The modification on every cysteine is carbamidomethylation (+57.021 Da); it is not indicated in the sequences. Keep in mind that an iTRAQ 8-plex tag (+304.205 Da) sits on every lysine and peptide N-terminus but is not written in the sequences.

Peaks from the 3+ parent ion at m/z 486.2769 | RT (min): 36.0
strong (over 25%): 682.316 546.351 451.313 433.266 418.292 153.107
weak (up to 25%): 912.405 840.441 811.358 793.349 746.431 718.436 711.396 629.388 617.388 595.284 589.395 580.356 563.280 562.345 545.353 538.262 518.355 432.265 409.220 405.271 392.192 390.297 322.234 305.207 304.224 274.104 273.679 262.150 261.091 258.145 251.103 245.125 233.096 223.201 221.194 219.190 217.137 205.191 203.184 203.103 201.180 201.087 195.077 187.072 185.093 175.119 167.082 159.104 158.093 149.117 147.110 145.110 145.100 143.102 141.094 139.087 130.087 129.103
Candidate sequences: {"QLAEMEK": 0.99}
Modified residues: only the fixed ones; Monoisotopic mass: 1455.8217 Da; Precursor mass error: -8.8 ppm; Measured neutral mass: 1455.809 Da
Annotation: 451.313 y1, 580.356 y2, 711.396 y3, 840.441 y4, 433.266 b1, 546.351 b2, 617.388 b3, 746.431 b4, 562.345 y2-H2O, 405.271 a1, 518.355 a2, 589.395 a3, 718.436 a4

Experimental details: Origin (species): Sus scrofa domesticus. Experimental condition: run type: fraction series; strain: Duroc x Landrace x Large White crossbred; material: longissimus dorsi skeletal muscle; multiplexed diets: control (1.31% lysine), lysine deficiency (0.83% lysine), lysine rescue, pooled reference; fraction: 8. Proteolysis: trypsin. Note that the data were acquired on Orbitrap Fusion with HCD fragmentation.